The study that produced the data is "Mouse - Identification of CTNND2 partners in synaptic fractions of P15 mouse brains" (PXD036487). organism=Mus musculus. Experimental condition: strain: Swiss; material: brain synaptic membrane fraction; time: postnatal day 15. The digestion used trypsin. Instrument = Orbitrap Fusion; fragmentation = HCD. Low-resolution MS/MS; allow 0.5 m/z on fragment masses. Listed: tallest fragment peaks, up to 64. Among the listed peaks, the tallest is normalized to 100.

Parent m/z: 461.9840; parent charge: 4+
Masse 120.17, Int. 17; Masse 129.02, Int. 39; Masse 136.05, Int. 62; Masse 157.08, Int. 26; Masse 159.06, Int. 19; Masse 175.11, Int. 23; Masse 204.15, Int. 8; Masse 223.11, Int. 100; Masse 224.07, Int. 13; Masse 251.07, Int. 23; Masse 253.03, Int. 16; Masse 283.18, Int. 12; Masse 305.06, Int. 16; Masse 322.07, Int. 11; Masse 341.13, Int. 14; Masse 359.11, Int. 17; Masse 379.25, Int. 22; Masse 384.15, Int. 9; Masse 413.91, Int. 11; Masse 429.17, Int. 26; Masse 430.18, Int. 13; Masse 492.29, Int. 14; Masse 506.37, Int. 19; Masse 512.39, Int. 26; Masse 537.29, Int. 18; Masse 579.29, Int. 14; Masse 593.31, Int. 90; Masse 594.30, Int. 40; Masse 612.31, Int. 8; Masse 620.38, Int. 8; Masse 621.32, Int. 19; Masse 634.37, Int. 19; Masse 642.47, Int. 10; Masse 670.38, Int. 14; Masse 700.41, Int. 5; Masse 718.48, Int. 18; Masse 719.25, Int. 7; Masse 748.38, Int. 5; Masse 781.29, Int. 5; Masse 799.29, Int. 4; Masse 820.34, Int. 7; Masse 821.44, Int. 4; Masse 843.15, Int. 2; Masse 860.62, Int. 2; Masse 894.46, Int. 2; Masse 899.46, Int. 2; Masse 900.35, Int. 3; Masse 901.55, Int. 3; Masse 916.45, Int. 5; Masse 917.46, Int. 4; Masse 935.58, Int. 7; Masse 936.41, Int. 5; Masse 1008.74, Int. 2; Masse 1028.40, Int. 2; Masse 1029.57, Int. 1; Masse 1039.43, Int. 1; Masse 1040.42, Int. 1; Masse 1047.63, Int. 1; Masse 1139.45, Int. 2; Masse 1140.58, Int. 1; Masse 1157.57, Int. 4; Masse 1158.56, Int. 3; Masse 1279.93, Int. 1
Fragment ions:
204.15,y2 +GK
341.13,y3 +H
670.38,y6 +SIE
900.35,y8 +TE
748.38,y13^2
129.02,y1-H2O
781.29,y7-H2O
634.37,y11-H2O^2
429.17,b3-H2O
322.07,a2
579.29,y10^2 or b9-H2O^2
136.05,Y immonium
159.06,W immonium
Likeliest peptide: WYPLKEQTESIEHGK
Confidence: very strong, 99%
Calculated monoisotopic mass: 1843.9105 Da
Error: -1.9 ppm
Bonds covered: 5 of 14
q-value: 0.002
Protein match: Protein piccolo (Pclo, Q9QYX7)
Residues: 4750-4764
Neutral mass: 1843.907 Da
Stretches of unproven order: W1-Y2, P3-Q7, T8-E9, S10-E12, G14-K15